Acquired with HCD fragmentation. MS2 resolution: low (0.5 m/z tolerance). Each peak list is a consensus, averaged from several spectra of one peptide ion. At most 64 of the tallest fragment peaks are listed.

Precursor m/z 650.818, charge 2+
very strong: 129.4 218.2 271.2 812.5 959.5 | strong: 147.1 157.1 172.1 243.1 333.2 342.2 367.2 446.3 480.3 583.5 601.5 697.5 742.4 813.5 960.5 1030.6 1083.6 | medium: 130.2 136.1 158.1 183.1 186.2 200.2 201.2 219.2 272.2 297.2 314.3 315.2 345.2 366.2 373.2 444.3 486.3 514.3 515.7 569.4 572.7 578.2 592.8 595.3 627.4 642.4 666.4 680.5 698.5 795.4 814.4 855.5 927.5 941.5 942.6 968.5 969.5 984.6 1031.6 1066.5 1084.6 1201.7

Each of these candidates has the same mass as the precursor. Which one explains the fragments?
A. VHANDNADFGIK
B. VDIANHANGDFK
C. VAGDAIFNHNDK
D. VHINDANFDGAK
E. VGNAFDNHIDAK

Best fit: E
The counts of b and y ions that match are 5 for A, 5 for B, 6 for C, 6 for D and 21 for E.

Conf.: 0.99
Peak labels:
ion	m/z
y1	147.1
b2	157.1
y2-H2O	200.2
y2	218.2
a3	243.1
b3	271.2
a4	314.3
y3	333.2
b4	342.2
y4	446.3
y8++	480.3
y5	583.5
y11++	601.5
y6	697.5
y6 M+1	698.5
y7-NH3	795.4
y7	812.5
y7 M+1	813.5
b8	855.5
y8-H2O	941.5
y8	959.5
y8 M+1	960.5
b9	968.5
b9 M+1	969.5
y9	1030.6
y9 M+1	1031.6
b10-NH3	1066.5
b10	1083.6
b10 M+1	1084.6
y11	1201.7